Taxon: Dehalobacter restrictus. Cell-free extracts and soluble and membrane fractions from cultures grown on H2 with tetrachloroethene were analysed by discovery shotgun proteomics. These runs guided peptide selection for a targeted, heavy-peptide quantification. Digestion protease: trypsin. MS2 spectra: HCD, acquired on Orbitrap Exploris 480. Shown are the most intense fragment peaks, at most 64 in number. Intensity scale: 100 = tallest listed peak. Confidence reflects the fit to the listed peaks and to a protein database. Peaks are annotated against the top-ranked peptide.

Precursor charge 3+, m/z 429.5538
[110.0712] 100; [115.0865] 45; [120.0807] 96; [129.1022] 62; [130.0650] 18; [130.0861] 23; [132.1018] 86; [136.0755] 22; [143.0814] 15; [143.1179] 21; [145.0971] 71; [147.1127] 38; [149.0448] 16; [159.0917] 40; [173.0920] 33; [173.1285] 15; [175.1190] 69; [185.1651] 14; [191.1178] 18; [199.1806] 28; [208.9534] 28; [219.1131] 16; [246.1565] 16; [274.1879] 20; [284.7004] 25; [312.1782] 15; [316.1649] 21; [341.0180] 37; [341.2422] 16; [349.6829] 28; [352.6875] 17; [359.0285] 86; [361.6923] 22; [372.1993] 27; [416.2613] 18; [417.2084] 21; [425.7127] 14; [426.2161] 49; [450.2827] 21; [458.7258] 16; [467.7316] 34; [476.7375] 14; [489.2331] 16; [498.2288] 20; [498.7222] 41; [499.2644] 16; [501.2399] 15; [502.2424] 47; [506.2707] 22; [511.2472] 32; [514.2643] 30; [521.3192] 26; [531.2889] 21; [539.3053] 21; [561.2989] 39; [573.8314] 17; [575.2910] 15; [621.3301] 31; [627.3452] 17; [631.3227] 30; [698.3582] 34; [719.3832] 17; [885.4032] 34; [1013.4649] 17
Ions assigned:
m/z 175.1190: y1 +R
m/z 274.1879: y2 +V
m/z 561.2989: y5 +GTE
m/z 698.3582: y6 +H
m/z 349.6829: y6++
m/z 143.0814: b2 +AA
m/z 1013.4649: b10
m/z 498.2288: b10-H2O++
m/z 115.0865: a2
m/z 110.0712: Imm-H
m/z 120.0807: Imm-F
Best match: AAFAEVHGTEVR (99%)
Modified residues: none; Elemental formula: C56H87N17O18; Error: -1.5 ppm; Intensity explained: 25%; Species: Dehalobacter restrictus; Neutral mass: 1285.640 Da; Cleavage: one end was not made by the enzyme; Residues the ladder does not order: F3-V6, G8-E10